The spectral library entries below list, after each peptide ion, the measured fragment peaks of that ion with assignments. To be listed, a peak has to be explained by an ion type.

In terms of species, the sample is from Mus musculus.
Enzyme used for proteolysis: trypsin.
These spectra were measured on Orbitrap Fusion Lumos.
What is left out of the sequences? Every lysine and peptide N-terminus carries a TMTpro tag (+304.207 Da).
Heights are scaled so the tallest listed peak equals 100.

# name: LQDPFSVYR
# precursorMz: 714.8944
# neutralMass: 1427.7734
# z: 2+
# m/e	Abund	Annotation
1073.592	1	b7-H2O
1011.487	3	y8
992.535	3	b6
974.524	3	b6-H2O
905.503	2	b5
883.430	2	y7
768.403	100	y6
758.436	3	b4
750.392	3	y6-H2O
661.383	44	b3
546.357	4	b2
524.282	1	y4
437.250	1	y3
431.228	1	internal PFSV
418.298	8	b1
390.303	3	a1
338.182	2	y2
332.160	3	internal PFS
321.155	5	y2-NH3
314.150	3	internal PFS-H2O
305.214	3	tag ion
245.128	1	internal PF
217.133	1	internal PF-CO
175.119	8	y1
158.092	1	y1-NH3
136.075	2	Imm-Y
Match confidence: 99%

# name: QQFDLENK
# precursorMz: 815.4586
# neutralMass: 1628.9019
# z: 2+
# m/e	Abund	Annotation
1065.557	18	b6
936.510	22	b5
922.521	19	y5
823.425	62	b4
807.493	22	y4
694.405	42	y3
565.364	48	y2
561.331	49	b2
451.319	69	y1
433.273	73	b1
305.214	100	tag ion
120.080	8	Imm-F
Match confidence: 99%